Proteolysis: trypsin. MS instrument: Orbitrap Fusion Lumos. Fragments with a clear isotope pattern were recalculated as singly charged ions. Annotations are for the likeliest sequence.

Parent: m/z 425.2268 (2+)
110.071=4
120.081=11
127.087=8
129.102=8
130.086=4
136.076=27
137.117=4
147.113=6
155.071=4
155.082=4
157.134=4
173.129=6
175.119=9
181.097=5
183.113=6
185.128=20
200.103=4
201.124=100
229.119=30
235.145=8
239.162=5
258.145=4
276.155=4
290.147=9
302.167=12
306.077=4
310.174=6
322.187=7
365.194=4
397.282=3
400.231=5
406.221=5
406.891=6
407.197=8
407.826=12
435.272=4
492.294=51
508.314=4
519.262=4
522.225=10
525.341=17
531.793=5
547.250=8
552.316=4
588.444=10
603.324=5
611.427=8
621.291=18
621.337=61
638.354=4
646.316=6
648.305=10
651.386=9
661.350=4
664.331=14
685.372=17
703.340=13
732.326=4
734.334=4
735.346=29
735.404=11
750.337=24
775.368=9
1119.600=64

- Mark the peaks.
  185.128 [y1 +R(+10)] | 322.187 [y2 +H] | 435.272 [y3 +L] | 492.294 [y4 +G] | 621.337 [y5 +E] | 229.119 [b2 +DL] | 603.324 [y5-H2O] | 302.167 [y5-H2O²⁺] | 201.124 [a2] | 110.071 [imm H]

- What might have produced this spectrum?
  DLEGLHR(+10) 99%

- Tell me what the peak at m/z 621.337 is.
  The peak at m/z 621.337 is y5: the last 5 residues (EGLHR), charge 1+.

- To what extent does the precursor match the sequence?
  Calc. m/z 425.2263, error +1.2 ppm.

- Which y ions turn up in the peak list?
  y1, y2, y3, y4 and y5.